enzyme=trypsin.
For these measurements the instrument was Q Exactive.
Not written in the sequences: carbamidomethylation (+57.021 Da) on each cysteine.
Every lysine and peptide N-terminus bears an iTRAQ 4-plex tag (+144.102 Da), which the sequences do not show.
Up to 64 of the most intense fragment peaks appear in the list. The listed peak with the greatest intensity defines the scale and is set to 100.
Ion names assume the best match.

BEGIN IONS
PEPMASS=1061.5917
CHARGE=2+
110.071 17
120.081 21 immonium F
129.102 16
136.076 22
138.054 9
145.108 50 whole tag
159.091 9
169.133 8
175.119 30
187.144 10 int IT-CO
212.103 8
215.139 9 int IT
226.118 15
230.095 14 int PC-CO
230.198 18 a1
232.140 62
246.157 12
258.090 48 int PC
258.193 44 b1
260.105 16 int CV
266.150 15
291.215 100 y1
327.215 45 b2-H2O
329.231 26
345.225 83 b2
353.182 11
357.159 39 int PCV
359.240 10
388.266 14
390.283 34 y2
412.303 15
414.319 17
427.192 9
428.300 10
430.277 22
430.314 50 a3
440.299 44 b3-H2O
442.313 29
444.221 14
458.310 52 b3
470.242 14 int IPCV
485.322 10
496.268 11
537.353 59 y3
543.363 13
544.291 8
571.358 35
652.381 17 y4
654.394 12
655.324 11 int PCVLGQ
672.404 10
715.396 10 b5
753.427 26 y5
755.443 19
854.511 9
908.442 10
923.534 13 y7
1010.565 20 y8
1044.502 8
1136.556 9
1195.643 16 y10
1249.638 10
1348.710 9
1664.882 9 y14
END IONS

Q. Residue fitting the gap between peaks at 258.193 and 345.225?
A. gap=87.032; residue=serine (S); residue mass=87.032

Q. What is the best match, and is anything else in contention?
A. LSIPCVLGQSGITDFVK
Match confidence: 99%

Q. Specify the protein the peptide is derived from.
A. L-lactate dehydrogenase C chain (Ldhc, P00342), residues 289 to 305.